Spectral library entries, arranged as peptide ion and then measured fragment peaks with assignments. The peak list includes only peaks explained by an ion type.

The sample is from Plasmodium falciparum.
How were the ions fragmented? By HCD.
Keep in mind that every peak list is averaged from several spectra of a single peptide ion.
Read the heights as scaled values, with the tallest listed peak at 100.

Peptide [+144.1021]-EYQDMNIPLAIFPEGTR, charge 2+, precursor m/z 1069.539
m/z 136.076; relInt 25; ann immonium Y
m/z 145.108; relInt 23; ann cleaved tag
m/z 158.092; relInt 5; ann y(1)-NH3
m/z 175.119; relInt 20; ann y(1)
m/z 183.149; relInt 8; ann int IP-CO
m/z 199.108; relInt 4; ann int PE-CO
m/z 200.139; relInt 4; ann int NI-CO
m/z 211.144; relInt 9; ann int IP
m/z 227.103; relInt 6; ann int PE
m/z 228.135; relInt 7; ann int NI
m/z 244.093; relInt 5; ann int QD
m/z 246.157; relInt 19; ann a(1)
m/z 274.152; relInt 37; ann b(1)
m/z 282.181; relInt 14; ann int PLA
m/z 284.124; relInt 5; ann int PEG
m/z 292.129; relInt 4; ann int YQ
m/z 333.188; relInt 28; ann y(3)
m/z 395.265; relInt 8; ann int IPLA
m/z 407.156; relInt 5; ann int YQD
m/z 437.216; relInt 23; ann b(2)
m/z 537.279; relInt 12; ann a(3)
m/z 542.258; relInt 17; ann y(5)-NH3
m/z 559.284; relInt 41; ann y(5)
m/z 565.274; relInt 34; ann b(3)
m/z 662.289; relInt 4; ann b(4)-H2O
m/z 663.276; relInt 4; ann b(4)-NH3
m/z 680.302; relInt 100; ann b(4)
m/z 689.326; relInt 8; ann y(6)-NH3
m/z 706.353; relInt 32; ann y(6)
m/z 783.348; relInt 5; ann a(5)
m/z 811.342; relInt 24; ann b(5)
m/z 819.438; relInt 10; ann y(7)
m/z 890.474; relInt 11; ann y(8)
m/z 897.390; relInt 9; ann a(6)
m/z 907.374; relInt 5; ann b(6)-H2O
m/z 908.361; relInt 8; ann b(6)-NH3
m/z 925.385; relInt 71; ann b(6)
m/z 1003.556; relInt 5; ann y(9)
m/z 1010.476; relInt 5; ann a(7)
m/z 1021.448; relInt 4; ann b(7)-NH3
m/z 1038.469; relInt 27; ann b(7)
m/z 1100.611; relInt 96; ann y(10)
m/z 1213.696; relInt 11; ann y(11)
m/z 1327.735; relInt 11; ann y(12)
m/z 1458.777; relInt 12; ann y(13)
m/z 1573.801; relInt 6; ann y(14)
Confidence in the match: 99%

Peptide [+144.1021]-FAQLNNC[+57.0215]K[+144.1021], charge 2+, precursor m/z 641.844
m/z 101.071; relInt 9; ann immonium Q
m/z 133.043; relInt 6; ann immonium C(cam)
m/z 145.108; relInt 91; ann cleaved tag
m/z 200.103; relInt 9; ann int AQ
m/z 228.135; relInt 6; ann int LN
m/z 229.093; relInt 13; ann int NN
m/z 264.183; relInt 25; ann a(1)
m/z 291.216; relInt 83; ann y(1)
m/z 292.179; relInt 51; ann b(1)
m/z 335.221; relInt 6; ann a(2)
m/z 363.216; relInt 26; ann b(2)
m/z 433.236; relInt 3; ann y(2)-H2O
m/z 434.220; relInt 5; ann y(2)-NH3
m/z 451.247; relInt 64; ann y(2)
m/z 463.280; relInt 31; ann a(3)
m/z 491.275; relInt 100; ann b(3)
m/z 548.264; relInt 12; ann y(3)-NH3
m/z 565.290; relInt 54; ann y(3)
m/z 576.364; relInt 11; ann a(4)
m/z 587.335; relInt 3; ann b(4)-NH3
m/z 604.360; relInt 26; ann b(4)
m/z 632.837; relInt 9; ann precursor-H2O²⁺
m/z 633.333; relInt 53; ann precursor-NH3²⁺
m/z 662.307; relInt 24; ann y(4)-NH3
m/z 679.333; relInt 90; ann y(4)
m/z 718.403; relInt 16; ann b(5)
m/z 775.391; relInt 10; ann y(5)-NH3
m/z 792.418; relInt 65; ann y(5)
m/z 832.445; relInt 8; ann b(6)
m/z 903.451; relInt 27; ann y(6)-NH3
m/z 920.477; relInt 25; ann y(6)
m/z 991.514; relInt 62; ann y(7)
Confidence in the match: 99%

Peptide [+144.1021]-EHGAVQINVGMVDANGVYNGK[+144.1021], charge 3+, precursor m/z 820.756
m/z 110.072; relInt 24; ann immonium H
m/z 136.076; relInt 25; ann immonium Y
m/z 145.108; relInt 27; ann cleaved tag
m/z 172.072; relInt 13; ann int NG
m/z 186.124; relInt 8; ann int NV-CO
m/z 200.139; relInt 6; ann int VQ-CO
m/z 214.119; relInt 14; ann int NV
m/z 228.135; relInt 19; ann int VQ
m/z 270.139; relInt 10; ann b(4)²⁺
m/z 271.141; relInt 15; ann int NVG
m/z 274.152; relInt 7; ann b(1)
m/z 291.215; relInt 72; ann y(1)
m/z 319.673; relInt 13; ann b(5)²⁺
m/z 348.237; relInt 64; ann y(2)
m/z 358.136; relInt 9; ann int DANG
m/z 383.702; relInt 100; ann b(6)²⁺
m/z 411.212; relInt 11; ann b(2)
m/z 440.245; relInt 27; ann b(7)²⁺
m/z 445.254; relInt 10; ann y(3)-NH3
m/z 462.281; relInt 39; ann y(3)
m/z 468.233; relInt 13; ann b(3)
m/z 488.754; relInt 6; ann b(8)-NH3²⁺
m/z 497.267; relInt 62; ann b(8)²⁺
m/z 511.277; relInt 9; ann a(4)
m/z 539.271; relInt 61; ann b(4)
m/z 546.801; relInt 18; ann b(9)²⁺
m/z 566.799; relInt 12; ann b(10)-NH3²⁺
m/z 575.312; relInt 27; ann b(10)²⁺
m/z 608.318; relInt 9; ann y(4)-NH3
m/z 610.346; relInt 9; ann a(5)
m/z 625.344; relInt 56; ann y(4)
m/z 638.340; relInt 61; ann b(5)
m/z 724.413; relInt 9; ann y(5)
m/z 764.405; relInt 7; ann y(6)-NH3
m/z 766.398; relInt 67; ann b(6)
m/z 781.435; relInt 25; ann y(6)
m/z 879.485; relInt 20; ann b(7)
m/z 895.476; relInt 11; ann y(7)
m/z 966.514; relInt 11; ann y(8)
m/z 967.508; relInt 13; ann y(8) iso1
m/z 993.526; relInt 19; ann b(8)
m/z 1081.540; relInt 11; ann y(9)
m/z 1149.618; relInt 8; ann b(10)
Confidence in the match: 99%

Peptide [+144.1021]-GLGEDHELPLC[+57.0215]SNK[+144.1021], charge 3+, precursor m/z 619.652
m/z 110.071; relInt 11; ann immonium H
m/z 145.108; relInt 6; ann cleaved tag
m/z 183.149; relInt 3; ann int LP-CO
m/z 202.130; relInt 3; ann b(1)
m/z 211.144; relInt 3; ann int LP
m/z 225.098; relInt 4; ann int DH-CO
m/z 253.093; relInt 3; ann int DH
m/z 287.220; relInt 2; ann a(2)
m/z 291.215; relInt 24; ann y(1)
m/z 315.215; relInt 3; ann b(2)
m/z 368.181; relInt 4; ann b(6)-H2O²⁺
m/z 372.237; relInt 5; ann b(3)
m/z 377.186; relInt 28; ann b(6)²⁺
m/z 382.136; relInt 2; ann int EDH
m/z 388.232; relInt 5; ann y(2)-NH3
m/z 405.258; relInt 9; ann y(2)
m/z 431.733; relInt 2; ann y(6)²⁺
m/z 432.702; relInt 3; ann b(7)-H2O²⁺
m/z 441.707; relInt 25; ann b(7)²⁺
m/z 473.284; relInt 3; ann a(4)
m/z 474.280; relInt 2; ann y(3)-H2O
m/z 489.246; relInt 2; ann b(8)-H2O²⁺
m/z 492.290; relInt 25; ann y(3)
m/z 498.249; relInt 9; ann b(8)²⁺
m/z 501.279; relInt 17; ann b(4)
m/z 598.296; relInt 3; ann b(5)-H2O
m/z 616.306; relInt 100; ann b(5)
m/z 634.310; relInt 2; ann y(4)-H2O
m/z 635.294; relInt 6; ann y(4)-NH3
m/z 652.320; relInt 37; ann y(4)
m/z 725.369; relInt 4; ann a(6)
m/z 753.365; relInt 10; ann b(6)
m/z 765.405; relInt 11; ann y(5)
m/z 845.436; relInt 3; ann y(6)-NH3
m/z 854.412; relInt 3; ann a(7)
m/z 862.458; relInt 30; ann y(6)
m/z 882.408; relInt 7; ann b(7)
m/z 975.540; relInt 2; ann y(7)
Confidence in the match: 99%